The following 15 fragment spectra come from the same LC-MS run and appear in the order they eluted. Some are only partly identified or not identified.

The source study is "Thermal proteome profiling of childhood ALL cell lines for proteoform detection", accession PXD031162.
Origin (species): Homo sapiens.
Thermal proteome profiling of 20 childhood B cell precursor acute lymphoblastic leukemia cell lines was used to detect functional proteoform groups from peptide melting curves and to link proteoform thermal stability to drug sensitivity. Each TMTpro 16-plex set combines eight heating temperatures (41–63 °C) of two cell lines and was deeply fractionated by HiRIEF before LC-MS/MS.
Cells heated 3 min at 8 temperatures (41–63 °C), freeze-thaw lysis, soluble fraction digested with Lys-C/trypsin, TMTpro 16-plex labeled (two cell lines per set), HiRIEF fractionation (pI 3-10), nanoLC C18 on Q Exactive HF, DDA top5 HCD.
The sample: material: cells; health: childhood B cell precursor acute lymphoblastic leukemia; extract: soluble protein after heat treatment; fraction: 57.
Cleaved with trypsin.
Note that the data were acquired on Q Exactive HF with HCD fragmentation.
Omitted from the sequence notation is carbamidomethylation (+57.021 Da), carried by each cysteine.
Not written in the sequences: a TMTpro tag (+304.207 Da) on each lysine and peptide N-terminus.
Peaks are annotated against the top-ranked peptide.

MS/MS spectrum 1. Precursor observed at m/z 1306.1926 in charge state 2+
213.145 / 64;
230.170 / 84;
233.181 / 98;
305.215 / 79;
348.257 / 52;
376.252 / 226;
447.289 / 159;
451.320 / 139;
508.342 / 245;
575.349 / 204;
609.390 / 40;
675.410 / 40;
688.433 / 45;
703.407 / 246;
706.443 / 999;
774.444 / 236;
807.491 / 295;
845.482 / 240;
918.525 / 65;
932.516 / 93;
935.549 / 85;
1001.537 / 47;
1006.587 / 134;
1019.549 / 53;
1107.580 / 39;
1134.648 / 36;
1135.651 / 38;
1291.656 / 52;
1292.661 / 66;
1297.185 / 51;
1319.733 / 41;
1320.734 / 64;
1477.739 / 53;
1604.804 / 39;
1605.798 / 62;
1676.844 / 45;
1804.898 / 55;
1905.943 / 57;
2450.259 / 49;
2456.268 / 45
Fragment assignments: intact tag (305.215), a1+ (348.257), b1+ (376.252), b2+ (447.289), y1+ (451.320), y2+ (508.342), b3+ (575.349), y3+ (609.390), a4+ (675.410), y4-H2O+ (688.433), b4+ (703.407), y4+ (706.443), b5+ (774.444), y5+ (807.491), b6+ (845.482), y6-NH3+ (918.525), b7+ (932.516), y6+ (935.549), b8-H2O+ (1001.537), y7+ (1006.587), b8+ (1019.549), y8+ (1134.648), y8+ isotope (1135.651), b11+ (1291.656), b11+ isotope (1292.661), precursor-NH3++ (1297.185), y10+ (1319.733), y10+ isotope (1320.734), b14+ (1604.804), b14+ isotope (1605.798)
Call: AAQQAASSSGQGQQAQTPTGK selected as M+1
Est. probability: 80%
Not ruled out: AAQQAASSSGQ(deam)GQQAQTPTGK 10%; none of these 10%
Species: Homo sapiens

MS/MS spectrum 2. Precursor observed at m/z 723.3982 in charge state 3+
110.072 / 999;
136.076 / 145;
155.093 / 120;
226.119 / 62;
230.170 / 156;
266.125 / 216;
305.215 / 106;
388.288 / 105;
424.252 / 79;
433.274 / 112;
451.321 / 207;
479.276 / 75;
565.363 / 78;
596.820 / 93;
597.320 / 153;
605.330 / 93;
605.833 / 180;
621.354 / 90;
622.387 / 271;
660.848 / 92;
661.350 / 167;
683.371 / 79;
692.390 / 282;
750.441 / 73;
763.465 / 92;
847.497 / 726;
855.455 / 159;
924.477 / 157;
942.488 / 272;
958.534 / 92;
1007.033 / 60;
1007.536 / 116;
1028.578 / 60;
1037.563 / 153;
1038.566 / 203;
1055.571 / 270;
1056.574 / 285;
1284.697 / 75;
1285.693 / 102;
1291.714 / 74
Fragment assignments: immonium H (110.072), immonium Y (136.076), QP internal (226.119), HQ internal (266.125), intact tag (305.215), y5++ (424.252), b1+ (433.274), y1+ (451.321), y2+ (565.363), b8++ (596.820), b8++ isotope (597.320), b3+ (621.354), y3+ (622.387), b9++ (660.848), b9++ isotope (661.350), b4+ (692.390), y4+ (750.441), y5+ (847.497), b5+ (855.455), b6-H2O+ (924.477), b6+ (942.488), y6-NH3+ (958.534), b7-H2O+ (1037.563), b7-H2O+ isotope (1038.566), b7+ (1055.571), b7+ isotope (1056.574)
Call: QSTAYSLHQPQGNK selected as M+1
Est. probability: 99%
Not ruled out: none in contention
Mods: only the fixed ones
Species: Homo sapiens

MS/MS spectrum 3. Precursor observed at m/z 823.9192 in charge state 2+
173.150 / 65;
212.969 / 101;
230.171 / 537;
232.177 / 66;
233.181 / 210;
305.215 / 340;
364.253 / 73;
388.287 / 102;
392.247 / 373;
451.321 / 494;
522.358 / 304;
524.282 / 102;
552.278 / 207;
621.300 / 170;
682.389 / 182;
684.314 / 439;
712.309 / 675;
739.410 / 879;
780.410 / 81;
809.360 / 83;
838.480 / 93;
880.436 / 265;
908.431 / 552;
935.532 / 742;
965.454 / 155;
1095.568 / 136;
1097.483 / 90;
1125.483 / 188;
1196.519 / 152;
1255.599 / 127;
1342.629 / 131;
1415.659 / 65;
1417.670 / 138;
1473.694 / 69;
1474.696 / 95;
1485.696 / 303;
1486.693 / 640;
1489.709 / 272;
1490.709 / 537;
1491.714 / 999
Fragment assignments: intact tag (305.215), a1+ (364.253), b1+ (392.247), y1+ (451.321), y2+ (522.358), a2+ (524.282), b2+ (552.278), y3+ (682.389), a3+ (684.314), b3+ (712.309), y4+ (739.410), b4+ (809.360), y5+ (838.480), a5+ (880.436), b5+ (908.431), y6+ (935.532), b6+ (965.454), y7+ (1095.568), a7+ (1097.483), b7+ (1125.483), b8+ (1196.519), y8+ (1255.599)
Call: SCCPVGCAK
Est. probability: 99%
Not ruled out: none in contention
Mods: only the fixed ones

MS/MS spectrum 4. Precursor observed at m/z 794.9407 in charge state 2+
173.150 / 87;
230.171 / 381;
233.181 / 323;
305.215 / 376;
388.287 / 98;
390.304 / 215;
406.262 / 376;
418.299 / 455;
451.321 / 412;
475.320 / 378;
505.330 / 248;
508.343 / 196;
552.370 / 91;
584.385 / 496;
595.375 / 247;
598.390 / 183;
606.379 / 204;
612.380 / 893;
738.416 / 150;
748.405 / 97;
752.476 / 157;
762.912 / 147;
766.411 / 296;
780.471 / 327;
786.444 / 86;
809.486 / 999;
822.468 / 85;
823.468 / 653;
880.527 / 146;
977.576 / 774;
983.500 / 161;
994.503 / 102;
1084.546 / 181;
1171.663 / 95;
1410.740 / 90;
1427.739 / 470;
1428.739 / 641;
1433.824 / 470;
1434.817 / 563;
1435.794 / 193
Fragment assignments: intact tag (305.215), b1+ (406.262), y1+ (451.321), b2+ (505.330), y2+ (508.343), y3+ (595.375), b3+ (606.379), a4+ (738.416), b4-H2O+ (748.405), b4+ (766.411), y5+ (823.468), y6+ (983.500), b6+ (994.503), y7+ (1084.546)
Call: TVTCPMSGK
Est. probability: 99%
Not ruled out: none in contention
Mods: only the fixed ones
Species: Homo sapiens

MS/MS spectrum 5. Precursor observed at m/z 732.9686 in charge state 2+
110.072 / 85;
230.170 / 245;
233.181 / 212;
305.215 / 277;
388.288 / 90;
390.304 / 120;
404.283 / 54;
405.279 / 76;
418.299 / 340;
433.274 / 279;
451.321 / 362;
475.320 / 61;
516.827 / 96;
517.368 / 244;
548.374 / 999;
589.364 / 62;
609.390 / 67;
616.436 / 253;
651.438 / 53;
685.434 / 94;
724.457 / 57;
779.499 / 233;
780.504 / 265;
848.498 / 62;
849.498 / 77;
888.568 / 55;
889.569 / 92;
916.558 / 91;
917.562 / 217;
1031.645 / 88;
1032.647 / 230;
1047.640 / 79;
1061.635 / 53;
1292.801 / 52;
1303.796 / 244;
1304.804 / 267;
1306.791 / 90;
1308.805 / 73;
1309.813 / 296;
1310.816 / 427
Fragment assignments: immonium H (110.072), intact tag (305.215), a1+ (390.304), b1+ (418.299), y1+ (451.321), b2+ (517.368), y2+ (548.374), b3+ (616.436), y3+ (685.434), b4+ (779.499), b4+ isotope (780.504), y4+ (848.498), y4+ isotope (849.498), a5+ (888.568), a5+ isotope (889.569), b5+ (916.558), b5+ isotope (917.562)
Call: IVVYHPK selected as M+1
Est. probability: 99%
Not ruled out: none in contention
Mods: only the fixed ones

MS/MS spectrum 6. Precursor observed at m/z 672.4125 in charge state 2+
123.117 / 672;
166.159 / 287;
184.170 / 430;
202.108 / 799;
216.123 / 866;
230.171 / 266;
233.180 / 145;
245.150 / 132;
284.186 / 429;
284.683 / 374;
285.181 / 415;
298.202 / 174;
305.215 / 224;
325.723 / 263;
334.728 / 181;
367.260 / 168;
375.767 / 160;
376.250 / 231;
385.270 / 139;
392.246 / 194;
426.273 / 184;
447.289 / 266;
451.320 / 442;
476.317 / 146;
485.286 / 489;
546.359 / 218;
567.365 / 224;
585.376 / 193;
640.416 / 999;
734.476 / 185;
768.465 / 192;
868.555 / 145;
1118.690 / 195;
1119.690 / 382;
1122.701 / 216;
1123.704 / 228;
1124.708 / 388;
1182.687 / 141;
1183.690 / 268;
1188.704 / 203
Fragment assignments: intact tag (305.215), b1+ (376.250), b2+ (447.289), y1+ (451.320), b3+ (546.359), precursor-CH4SO++ (640.416), y4-CH4SO+ (734.476)
Call: AAVSM(ox)LK
Est. probability: 40%
Not ruled out: none of these 60%

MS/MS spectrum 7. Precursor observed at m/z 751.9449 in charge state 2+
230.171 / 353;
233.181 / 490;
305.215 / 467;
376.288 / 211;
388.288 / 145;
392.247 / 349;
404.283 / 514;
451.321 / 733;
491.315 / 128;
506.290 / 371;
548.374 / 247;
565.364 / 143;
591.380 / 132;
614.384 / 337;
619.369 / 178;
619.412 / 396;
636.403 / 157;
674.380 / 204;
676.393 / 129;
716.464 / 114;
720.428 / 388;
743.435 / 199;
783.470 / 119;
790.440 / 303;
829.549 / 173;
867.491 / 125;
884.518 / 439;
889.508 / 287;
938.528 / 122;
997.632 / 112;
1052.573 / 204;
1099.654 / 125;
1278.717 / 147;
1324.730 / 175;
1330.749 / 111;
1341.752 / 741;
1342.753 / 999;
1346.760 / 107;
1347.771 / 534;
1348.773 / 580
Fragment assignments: intact tag (305.215), b1+ (392.247), y1+ (451.321), b2+ (506.290), a3+ (591.380), y2+ (614.384), b3+ (619.369), b4+ (676.393), precursor-NH3++ (743.435), b5+ (790.440), y5-NH3+ (867.491), y5+ (884.518), b6+ (889.508), b7+ (1052.573)
Call: SNLGNVYK
Est. probability: 99%
Not ruled out: none in contention
Mods: only the fixed ones
Species: Homo sapiens

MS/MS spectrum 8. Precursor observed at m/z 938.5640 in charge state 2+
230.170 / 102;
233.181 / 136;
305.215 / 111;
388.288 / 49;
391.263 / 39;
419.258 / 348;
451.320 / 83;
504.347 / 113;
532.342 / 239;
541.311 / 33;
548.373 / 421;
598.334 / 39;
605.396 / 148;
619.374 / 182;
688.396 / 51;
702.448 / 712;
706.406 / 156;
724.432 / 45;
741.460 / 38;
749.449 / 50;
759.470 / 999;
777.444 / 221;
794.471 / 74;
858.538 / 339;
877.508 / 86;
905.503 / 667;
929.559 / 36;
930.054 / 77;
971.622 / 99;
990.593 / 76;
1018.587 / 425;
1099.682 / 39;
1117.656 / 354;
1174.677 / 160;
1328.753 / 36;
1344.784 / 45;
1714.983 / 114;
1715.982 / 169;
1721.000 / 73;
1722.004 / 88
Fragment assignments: intact tag (305.215), a1+ (391.263), b1+ (419.258), y1+ (451.320), a2+ (504.347), b2+ (532.342), y2+ (548.373), y3+ (605.396), b3+ (619.374), b4-H2O+ (688.396), y4+ (702.448), b4+ (706.406), a5+ (749.449), y5+ (759.470), b5+ (777.444), y6+ (858.538), a6+ (877.508), b6+ (905.503), precursor-H2O++ (929.559), precursor-NH3++ (930.054), y7+ (971.622), a7+ (990.593), b7+ (1018.587), y8+ (1099.682), b8+ (1117.656), b9+ (1174.677), b11+ (1328.753), y11+ (1344.784)
Call: NISSAQIVGPGPK
Est. probability: 99%
Not ruled out: none in contention
Mods: only the fixed ones
Species: Homo sapiens

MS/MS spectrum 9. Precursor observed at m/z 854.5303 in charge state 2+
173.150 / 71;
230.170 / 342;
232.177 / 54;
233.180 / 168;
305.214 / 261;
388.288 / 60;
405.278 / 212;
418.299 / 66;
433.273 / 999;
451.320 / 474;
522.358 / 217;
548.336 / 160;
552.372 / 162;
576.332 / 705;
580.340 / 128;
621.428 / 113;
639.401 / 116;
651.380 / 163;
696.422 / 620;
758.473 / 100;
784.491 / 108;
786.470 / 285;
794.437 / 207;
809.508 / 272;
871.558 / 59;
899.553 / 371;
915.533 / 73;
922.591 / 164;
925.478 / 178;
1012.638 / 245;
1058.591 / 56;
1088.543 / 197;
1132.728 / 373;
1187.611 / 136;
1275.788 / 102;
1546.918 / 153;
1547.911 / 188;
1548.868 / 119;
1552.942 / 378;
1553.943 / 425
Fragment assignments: intact tag (305.214), a1+ (405.278), b1+ (433.273), y1+ (451.320), a2+ (548.336), y2+ (552.372), b2+ (576.332), y3+ (639.401), y4+ (696.422), a4+ (758.473), b4+ (786.470), y5+ (809.508), a5+ (871.558), b5+ (899.553), y6+ (922.591), b6+ (1012.638), y8+ (1132.728), y9+ (1275.788)
Call: QE(me)PLLIGSTK
Est. probability: 90%
Not ruled out: none in contention
Mods: methylation on E2
Species: Homo sapiens

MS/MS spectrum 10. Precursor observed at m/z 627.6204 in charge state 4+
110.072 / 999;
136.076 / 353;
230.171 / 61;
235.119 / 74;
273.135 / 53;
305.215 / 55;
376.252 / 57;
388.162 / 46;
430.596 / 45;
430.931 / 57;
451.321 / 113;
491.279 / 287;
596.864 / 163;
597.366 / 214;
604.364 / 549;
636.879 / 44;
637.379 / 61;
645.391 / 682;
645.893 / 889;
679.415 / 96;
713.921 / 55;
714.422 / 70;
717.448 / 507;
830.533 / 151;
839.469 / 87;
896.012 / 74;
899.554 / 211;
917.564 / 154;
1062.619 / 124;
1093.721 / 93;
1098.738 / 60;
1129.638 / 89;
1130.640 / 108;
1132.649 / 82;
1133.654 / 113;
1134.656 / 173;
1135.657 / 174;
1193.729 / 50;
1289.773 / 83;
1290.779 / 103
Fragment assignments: immonium H (110.072), immonium Y (136.076), HP internal (235.119), intact tag (305.215), b1+ (376.252), SYH internal (388.162), y8+++ (430.596), y8+++ isotope (430.931), y1+ (451.321), b2+ (491.279), y7++ (596.864), y7++ isotope (597.366), b3+ (604.364), y8-NH3++ (636.879), y8-NH3++ isotope (637.379), y8++ (645.391), y8++ isotope (645.893), y3+ (679.415), y9++ (713.921), y9++ isotope (714.422), b4+ (717.448), b5+ (830.533), b6-H2O+ (899.554), b6+ (917.564), b7-H2O+ (1062.619), y8+ (1289.773), y8+ isotope (1290.779)
Call: ADLILSYHPPIFRPMK selected as M+1
Est. probability: 99%
Not ruled out: none in contention
Mods: only the fixed ones
Species: Homo sapiens

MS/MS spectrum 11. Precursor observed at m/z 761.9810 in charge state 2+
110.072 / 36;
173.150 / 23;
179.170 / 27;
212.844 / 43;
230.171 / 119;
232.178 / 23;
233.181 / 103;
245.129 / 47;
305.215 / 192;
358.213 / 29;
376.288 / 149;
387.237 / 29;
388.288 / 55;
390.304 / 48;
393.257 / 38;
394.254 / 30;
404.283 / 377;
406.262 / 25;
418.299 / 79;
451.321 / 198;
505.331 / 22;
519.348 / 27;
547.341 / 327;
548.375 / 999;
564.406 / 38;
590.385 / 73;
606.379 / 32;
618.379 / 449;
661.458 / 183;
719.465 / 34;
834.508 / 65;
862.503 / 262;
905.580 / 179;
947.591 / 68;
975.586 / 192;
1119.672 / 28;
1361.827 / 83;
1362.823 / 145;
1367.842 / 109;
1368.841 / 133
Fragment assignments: PF internal (245.129), intact tag (305.215), PFI internal (358.213), a1+ (376.288), b1+ (404.283), y1+ (451.321), a2+ (519.348), b2+ (547.341), y2+ (548.375), a3+ (590.385), b3+ (618.379), y3+ (661.458), a5+ (834.508), b5+ (862.503), y5+ (905.580), a6+ (947.591), b6+ (975.586), y7+ (1119.672)
Call: VE(me)APFIPK
Est. probability: 90%
Not ruled out: none in contention
Mods: methylation on E2

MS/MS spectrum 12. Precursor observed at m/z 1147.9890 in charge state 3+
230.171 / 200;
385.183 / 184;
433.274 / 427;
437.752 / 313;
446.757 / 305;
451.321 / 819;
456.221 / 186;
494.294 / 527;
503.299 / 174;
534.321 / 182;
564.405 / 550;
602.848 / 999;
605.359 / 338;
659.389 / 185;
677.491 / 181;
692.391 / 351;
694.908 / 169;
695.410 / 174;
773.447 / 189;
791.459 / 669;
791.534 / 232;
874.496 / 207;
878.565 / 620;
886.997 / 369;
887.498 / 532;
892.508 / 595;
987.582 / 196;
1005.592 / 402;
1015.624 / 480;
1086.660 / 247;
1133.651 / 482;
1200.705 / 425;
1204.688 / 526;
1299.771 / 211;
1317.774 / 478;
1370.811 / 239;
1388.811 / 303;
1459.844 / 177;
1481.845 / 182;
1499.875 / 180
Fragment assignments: AAQN internal (385.183), b1+ (433.274), y1+ (451.321), b2+ (534.321), y2+ (564.405), b3+ (605.359), y3+ (677.491), b4+ (692.391), b5-H2O+ (773.447), b5+ (791.459), y4+ (791.534), b6-H2O+ (874.496), y5+ (878.565), b6+ (892.508), b7-H2O+ (987.582), b7+ (1005.592), y6+ (1015.624), y7+ (1086.660), b8+ (1133.651), y8+ (1200.705), b9+ (1204.688), y9+ (1299.771), b10+ (1317.774), y10+ (1370.811), b11+ (1388.811), b12+ (1459.844), y11-NH3+ (1481.845)
Call: QTASVTLQAIAAQNAAVQAVNAHSNILK selected as M+1
Est. probability: 85%
Not ruled out: none of these 15%
Mods: only the fixed ones
Species: Homo sapiens

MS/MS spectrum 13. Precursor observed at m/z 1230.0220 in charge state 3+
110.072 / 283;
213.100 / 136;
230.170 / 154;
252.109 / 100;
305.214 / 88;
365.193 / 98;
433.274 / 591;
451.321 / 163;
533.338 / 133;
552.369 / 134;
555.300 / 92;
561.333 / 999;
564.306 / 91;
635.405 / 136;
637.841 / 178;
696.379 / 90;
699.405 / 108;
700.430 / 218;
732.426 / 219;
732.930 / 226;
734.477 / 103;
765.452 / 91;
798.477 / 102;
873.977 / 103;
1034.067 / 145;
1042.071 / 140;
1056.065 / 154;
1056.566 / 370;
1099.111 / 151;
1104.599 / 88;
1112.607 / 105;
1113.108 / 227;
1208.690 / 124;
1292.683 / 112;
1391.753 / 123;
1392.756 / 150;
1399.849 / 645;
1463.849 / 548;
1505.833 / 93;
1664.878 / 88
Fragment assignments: immonium H (110.072), NH internal (252.109), intact tag (305.214), INH internal (365.193), b1+ (433.274), y1+ (451.321), a2+ (533.338), y2+ (552.369), b2+ (561.333), y3-CH4SO+ (635.405), y3+ (699.405), y11-CH4SO++ (700.430), y11++ (732.426), y11++ isotope (732.930), y4-CH4SO+ (734.477), y4+ (798.477), b16++ (1056.065), b16++ isotope (1056.566), b17++ (1112.607), b17++ isotope (1113.108), b9+ (1292.683), b10+ (1391.753), b10+ isotope (1392.756), y11-CH4SO+ (1399.849), y11+ (1463.849)
Call: QQPPSTTTFVLNQINHLPPLGSTIVM(ox)TK selected as M+1
Est. probability: 90%
Not ruled out: none in contention
Mods: oxidation on M26
Species: Homo sapiens

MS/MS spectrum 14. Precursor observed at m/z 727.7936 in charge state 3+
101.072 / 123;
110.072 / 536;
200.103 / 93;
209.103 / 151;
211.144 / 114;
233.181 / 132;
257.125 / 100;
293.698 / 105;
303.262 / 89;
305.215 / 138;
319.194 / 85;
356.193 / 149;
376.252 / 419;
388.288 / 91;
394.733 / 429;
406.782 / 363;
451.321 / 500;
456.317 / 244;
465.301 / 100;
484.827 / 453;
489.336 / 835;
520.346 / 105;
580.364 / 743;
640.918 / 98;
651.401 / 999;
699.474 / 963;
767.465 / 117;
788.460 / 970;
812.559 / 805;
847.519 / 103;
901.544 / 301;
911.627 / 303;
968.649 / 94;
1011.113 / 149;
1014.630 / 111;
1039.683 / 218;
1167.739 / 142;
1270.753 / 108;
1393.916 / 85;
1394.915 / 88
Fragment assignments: no assignments
Call: no confident match

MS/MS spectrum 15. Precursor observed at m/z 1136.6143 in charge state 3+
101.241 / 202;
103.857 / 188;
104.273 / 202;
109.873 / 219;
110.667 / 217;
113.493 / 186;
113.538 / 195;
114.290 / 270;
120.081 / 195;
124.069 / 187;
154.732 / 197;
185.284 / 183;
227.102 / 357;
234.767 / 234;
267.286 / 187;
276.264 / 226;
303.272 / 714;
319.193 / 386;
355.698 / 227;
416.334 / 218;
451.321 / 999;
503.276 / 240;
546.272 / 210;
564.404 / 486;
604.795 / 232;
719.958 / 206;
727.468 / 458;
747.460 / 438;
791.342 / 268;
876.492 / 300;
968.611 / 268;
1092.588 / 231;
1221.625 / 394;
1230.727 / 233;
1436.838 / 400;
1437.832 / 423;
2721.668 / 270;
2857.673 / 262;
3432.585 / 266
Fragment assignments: immonium F (120.081), y1+ (451.321), b2-H2O+ (503.276), y2+ (564.404), y3+ (727.468), b4+ (747.460), b5+ (876.492), y6+ (968.611), b7+ (1092.588), b8-H2O+ (1221.625), y10+ (1436.838), y10+ isotope (1437.832)
Call: ESLLEESFCGTSIIVPELEGALYLK selected as M+2
Est. probability: 90%
Not ruled out: none in contention
Mods: only the fixed ones
Species: Homo sapiens